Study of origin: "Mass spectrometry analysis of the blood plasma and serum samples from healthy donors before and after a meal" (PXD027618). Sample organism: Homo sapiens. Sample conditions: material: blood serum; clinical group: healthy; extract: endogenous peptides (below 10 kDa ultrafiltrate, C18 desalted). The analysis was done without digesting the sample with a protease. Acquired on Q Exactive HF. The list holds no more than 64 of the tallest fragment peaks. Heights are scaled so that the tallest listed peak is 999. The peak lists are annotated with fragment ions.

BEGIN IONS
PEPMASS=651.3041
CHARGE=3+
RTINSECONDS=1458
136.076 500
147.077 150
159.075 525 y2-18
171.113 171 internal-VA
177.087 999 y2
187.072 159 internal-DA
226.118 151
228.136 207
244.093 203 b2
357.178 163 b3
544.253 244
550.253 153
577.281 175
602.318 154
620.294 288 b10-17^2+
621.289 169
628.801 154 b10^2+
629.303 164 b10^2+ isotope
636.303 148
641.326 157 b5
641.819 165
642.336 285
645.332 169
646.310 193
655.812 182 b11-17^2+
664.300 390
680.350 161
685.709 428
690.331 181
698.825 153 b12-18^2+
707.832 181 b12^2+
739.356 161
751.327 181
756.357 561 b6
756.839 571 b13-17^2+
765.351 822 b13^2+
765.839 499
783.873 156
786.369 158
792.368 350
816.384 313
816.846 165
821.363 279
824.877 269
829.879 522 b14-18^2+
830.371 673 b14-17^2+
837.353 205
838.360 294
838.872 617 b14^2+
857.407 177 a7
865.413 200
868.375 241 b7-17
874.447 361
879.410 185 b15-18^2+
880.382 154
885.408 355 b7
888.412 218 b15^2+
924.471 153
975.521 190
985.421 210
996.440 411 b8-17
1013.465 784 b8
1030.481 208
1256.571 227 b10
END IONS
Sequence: QDLQRDEQKDASDFVAS - 0.99
Mods: none; Bond coverage: 11 of 16; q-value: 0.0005; Residues the ladder does not order: Q1-D2, Q4-R5, K9-D10, A11-S12, A16-S17